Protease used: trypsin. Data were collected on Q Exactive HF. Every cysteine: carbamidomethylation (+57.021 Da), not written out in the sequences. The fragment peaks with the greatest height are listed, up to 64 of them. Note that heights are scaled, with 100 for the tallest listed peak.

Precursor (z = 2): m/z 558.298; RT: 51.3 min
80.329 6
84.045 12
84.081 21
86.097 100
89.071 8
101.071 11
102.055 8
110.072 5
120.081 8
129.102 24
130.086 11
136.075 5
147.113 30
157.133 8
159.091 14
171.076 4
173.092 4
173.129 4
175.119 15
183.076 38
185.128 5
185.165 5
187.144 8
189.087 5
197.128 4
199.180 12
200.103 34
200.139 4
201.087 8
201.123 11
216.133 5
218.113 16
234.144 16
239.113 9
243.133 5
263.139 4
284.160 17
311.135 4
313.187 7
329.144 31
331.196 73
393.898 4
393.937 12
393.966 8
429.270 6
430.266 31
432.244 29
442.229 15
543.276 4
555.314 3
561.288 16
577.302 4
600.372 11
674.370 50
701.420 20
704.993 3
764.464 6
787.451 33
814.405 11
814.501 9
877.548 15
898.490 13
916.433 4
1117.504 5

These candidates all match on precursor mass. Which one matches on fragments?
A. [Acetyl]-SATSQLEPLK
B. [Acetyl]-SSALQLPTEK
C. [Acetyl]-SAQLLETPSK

[Acetyl]-SAQLLETPSK, option C.

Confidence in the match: 0.99
Ions assigned: 86.097 [imm. L/I], 331.196 [y3], 674.370 [y6], 183.076 [b2-H2O], 200.103 [int AQ], 787.451 [y7], 329.144 [b3], 147.113 [y1], 432.244 [y4], 129.102 [y1-H2O], 84.081 [imm. K-NH3], 561.288 [y5], 234.144 [y2], 442.229 [b4], 898.490 [y8-NH3], 84.045 [imm. E-H2O], 101.071 [imm. Q], 130.086 [y1-NH3], 201.087 [b2], 102.055 [a1], 313.187 [y3-H2O], 216.133 [y2-H2O], 243.133 [int LE], 311.135 [b3-H2O], 543.276 [y5-H2O], 173.092 [a2], 555.314 [b5]
Probably co-isolated: STLLTGLPVSK (2+, m/z 558.33): 189.087 [b2], 430.266 [y4], 600.372 [y6], 701.420 [y7], 814.501 [y8]